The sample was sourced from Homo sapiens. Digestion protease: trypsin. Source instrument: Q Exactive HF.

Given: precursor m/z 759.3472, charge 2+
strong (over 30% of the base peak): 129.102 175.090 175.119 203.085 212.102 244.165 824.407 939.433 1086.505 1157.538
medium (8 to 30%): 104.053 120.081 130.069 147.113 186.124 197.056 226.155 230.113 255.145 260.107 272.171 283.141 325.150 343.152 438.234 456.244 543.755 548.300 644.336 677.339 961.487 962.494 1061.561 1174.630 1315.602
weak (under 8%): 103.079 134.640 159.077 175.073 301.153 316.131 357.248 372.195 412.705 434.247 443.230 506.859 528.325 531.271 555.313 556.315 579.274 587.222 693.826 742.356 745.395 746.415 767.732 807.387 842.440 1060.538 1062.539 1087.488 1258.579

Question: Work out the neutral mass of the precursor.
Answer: The expression (m/z − 1.00728) × 2 evaluates to 1516.680 Da.

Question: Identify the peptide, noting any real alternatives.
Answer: MAGTAFDFENMKR, probability 99%

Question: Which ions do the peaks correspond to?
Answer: immonium M at 104.05, immonium F at 120.08, int GT at 159.08, a2+ at 175.09, y1+ at 175.12, b2+ at 203.09, int AGT-H2O at 212.10, int AGT at 230.11, b3+ at 260.11, y6++ at 412.71, y4-NH3+ at 531.27, y8++ at 543.76, y4+ at 548.30, y9++ at 579.27, y5+ at 677.34, y12++ at 693.83, y6-NH3+ at 807.39, y6+ at 824.41, y7+ at 939.43, y8+ at 1086.51, y9+ at 1157.54, y10+ at 1258.58, y11+ at 1315.60

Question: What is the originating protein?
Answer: Rab GDP dissociation inhibitor alpha (GDI1, P31150), residues 424 to 436.